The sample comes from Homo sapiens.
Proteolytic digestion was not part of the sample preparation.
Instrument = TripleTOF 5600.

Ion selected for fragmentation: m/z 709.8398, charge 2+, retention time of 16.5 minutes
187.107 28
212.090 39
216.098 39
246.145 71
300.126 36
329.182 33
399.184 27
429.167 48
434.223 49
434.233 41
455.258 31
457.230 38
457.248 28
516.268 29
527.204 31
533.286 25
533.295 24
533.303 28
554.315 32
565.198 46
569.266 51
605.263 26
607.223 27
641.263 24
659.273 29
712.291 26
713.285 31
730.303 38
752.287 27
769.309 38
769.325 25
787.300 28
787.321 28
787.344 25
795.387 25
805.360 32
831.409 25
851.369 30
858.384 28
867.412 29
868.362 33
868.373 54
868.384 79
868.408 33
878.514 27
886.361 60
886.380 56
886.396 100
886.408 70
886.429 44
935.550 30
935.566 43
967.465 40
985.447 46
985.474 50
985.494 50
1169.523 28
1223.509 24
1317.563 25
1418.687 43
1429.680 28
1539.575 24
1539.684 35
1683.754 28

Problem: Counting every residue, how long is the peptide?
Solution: 14 amino acid residues.

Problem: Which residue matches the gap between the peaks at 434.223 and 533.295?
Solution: The step is 99.072; valine (V) has residue mass 99.068 and matches it.

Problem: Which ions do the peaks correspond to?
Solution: 246.145 is y2 | 300.126 is b3 | 329.182 is y3-H2O | 429.167 is b4 | 434.223 is y4 | 516.268 is y5-NH3 | 533.295 is y5 | 641.263 is b6-H2O | 659.273 is b6 | 712.291 is b7-H2O | 713.285 is b7-NH3 | 730.303 is b7 | 769.309 is b8-H2O | 787.321 is b8 | 868.384 is b9-H2O | 886.396 is b9 | 967.465 is b10-H2O | 985.447 is b10

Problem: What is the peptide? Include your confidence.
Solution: NGQEETAGVVSTNL
Reliability: confident, 99%